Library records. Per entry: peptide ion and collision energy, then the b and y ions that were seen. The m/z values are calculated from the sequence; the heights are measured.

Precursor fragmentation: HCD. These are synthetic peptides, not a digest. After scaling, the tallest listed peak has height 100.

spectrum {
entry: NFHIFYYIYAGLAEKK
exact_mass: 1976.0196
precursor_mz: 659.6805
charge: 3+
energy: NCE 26
m/z Intensität Zuordnung
147.113 8 y1+
262.119 6 b2+
275.208 18 y2+
323.200 3 y6++
358.719 16 y7++
399.178 15 b3+
404.250 6 y3+
440.250 39 y8++
475.287 15 y4+
493.232 17 b7++
496.792 10 y9++
512.262 12 b4+
549.774 14 b8++
578.324 7 y10++
588.372 12 y5+
631.306 12 b9++
645.393 82 y6+
659.330 36 b5+
666.824 6 b10++
695.335 4 b11++
716.430 76 y7+
733.390 14 y12++
789.932 18 y13++
822.393 47 b6+
858.461 40 y14++
879.493 100 y8+
985.457 87 b7+
992.578 17 y9+
1098.541 56 b8+
1261.604 3 b9+
1389.663 2 b11+
}

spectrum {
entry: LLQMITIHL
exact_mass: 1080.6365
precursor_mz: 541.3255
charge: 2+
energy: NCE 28
m/z Intensität Zuordnung
227.175 48 b2+
242.150 23 y4++
269.161 56 y2+
355.234 40 b3+
382.245 15 y3+
428.241 29 y7++
483.293 52 y4+
484.784 12 y8++
486.274 13 b4+
596.377 44 y5+
727.417 75 y6+
855.476 100 y7+
968.560 18 y8+
}

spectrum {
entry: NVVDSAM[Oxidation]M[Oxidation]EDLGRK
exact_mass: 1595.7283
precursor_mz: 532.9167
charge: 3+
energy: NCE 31
m/z Intensität Zuordnung
147.113 16 y1+
214.119 49 b2+
313.187 10 b3+
360.235 12 y3+
432.716 2 y7++
473.319 24 y4+
506.234 13 y8++
541.752 16 y9++
585.268 34 y10++
586.283 10 b6+
588.346 9 y5+
642.782 51 y11++
692.316 100 y12++
864.424 10 y7+
1011.460 5 y8+
}

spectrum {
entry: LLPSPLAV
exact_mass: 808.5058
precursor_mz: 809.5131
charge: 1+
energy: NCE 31
m/z Intensität Zuordnung
189.123 5 y2+
227.175 9 b2+
302.207 2 y3+
324.228 7 b3+
399.260 100 y4+
411.260 4 b4+
486.292 7 y5+
508.313 2 b5+
583.345 85 y6+
692.434 4 b7+
}

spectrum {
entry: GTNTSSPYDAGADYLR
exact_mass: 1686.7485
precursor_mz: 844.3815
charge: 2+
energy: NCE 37
m/z Intensität Zuordnung
159.076 12 b2+
175.119 38 y1+
273.119 8 b3+
288.203 9 y2+
374.167 10 b4+
451.266 88 y3+
461.199 1 b5+
566.293 9 y4+
570.770 5 y10++
637.330 6 y5+
694.352 28 y6+
765.389 100 y7+
880.416 28 y8+
1043.479 16 y9+
1140.532 99 y10+
1227.564 34 y11+
1314.596 24 y12+
1415.644 5 y13+
}

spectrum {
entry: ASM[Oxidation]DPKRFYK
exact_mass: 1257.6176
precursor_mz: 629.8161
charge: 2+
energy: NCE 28
m/z Intensität Zuordnung
147.113 17 y1+
159.076 8 b2+
306.112 5 b3+
310.176 10 y2+
419.750 28 y6++
421.139 41 b4+
457.245 8 y3+
550.781 17 y8++
556.763 25 b9++
594.298 24 y9++
613.346 13 y4+
838.493 100 y6+
949.456 5 b8+
953.520 17 y7+
1112.519 20 b9+
}

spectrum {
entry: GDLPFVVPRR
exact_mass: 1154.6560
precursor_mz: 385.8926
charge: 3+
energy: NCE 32
m/z Intensität Zuordnung
173.056 6 b2+
175.119 28 y1+
214.640 4 y3++
264.174 5 y4++
286.140 1 b3+
313.708 12 y5++
387.243 44 y6++
428.273 26 y3+
435.769 100 y7++
492.311 6 y8++
527.341 13 y4+
626.410 17 y5+
773.478 14 y6+
}

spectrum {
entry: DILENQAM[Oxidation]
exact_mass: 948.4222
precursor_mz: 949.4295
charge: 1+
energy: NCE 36
m/z Intensität Zuordnung
166.053 65 y1+
229.118 100 b2+
237.090 72 y2+
342.202 50 b3+
365.149 12 y3+
471.245 29 b4+
479.192 15 y4+
585.288 10 b5+
713.346 16 b6+
784.384 5 b7+
}

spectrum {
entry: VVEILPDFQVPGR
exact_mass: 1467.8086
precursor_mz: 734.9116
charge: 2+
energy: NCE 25
m/z Intensität Zuordnung
199.144 13 b2+
328.187 31 b3+
329.193 17 y3+
428.262 3 y4+
441.271 42 b4+
458.238 10 y8++
514.780 6 y9++
554.355 18 b5+
556.320 2 y5+
635.843 2 y11++
703.389 4 y6+
818.416 2 y7+
915.468 100 y8+
1028.552 17 y9+
1140.630 1 b10+
1141.636 6 y10+
1270.679 5 y11+
}

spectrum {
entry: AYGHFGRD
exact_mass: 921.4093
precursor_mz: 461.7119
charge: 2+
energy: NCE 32
m/z Intensität Zuordnung
235.108 11 b2+
290.146 1 y2+
292.129 3 b3+
316.151 60 y5++
344.662 48 y6++
347.167 30 y3+
395.193 1 b7++
426.193 32 y7++
429.188 6 b4+
494.236 98 y4+
631.295 21 y5+
688.316 100 y6+
851.379 9 y7+
}

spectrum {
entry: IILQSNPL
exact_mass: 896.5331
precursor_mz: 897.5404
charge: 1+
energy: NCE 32
m/z Intensität Zuordnung
227.175 94 b2+
229.155 100 y2+
340.259 30 b3+
343.198 14 y3+
430.230 5 y4+
468.318 20 b4+
555.350 13 b5+
558.288 3 y5+
669.393 11 b6+
671.372 6 y6+
766.446 2 b7+
}

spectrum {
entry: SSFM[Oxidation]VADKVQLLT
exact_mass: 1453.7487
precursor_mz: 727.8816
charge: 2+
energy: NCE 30
m/z Intensität Zuordnung
120.066 17 y1+
175.071 10 b2+
233.150 71 y2+
322.140 47 b3+
346.234 5 y3+
441.705 22 b8++
469.175 90 b4+
474.292 8 y4+
491.239 29 b9++
493.798 3 y9++
555.268 89 b10++
567.315 10 y10++
568.244 49 b5+
611.810 32 b11++
639.281 20 b6+
668.352 4 b12++
701.456 7 y6+
754.308 24 b7+
816.483 13 y7+
882.403 30 b8+
887.520 37 y8+
981.471 63 b9+
986.588 23 y9+
1109.530 100 b10+
1133.623 10 y10+
1222.614 54 b11+
}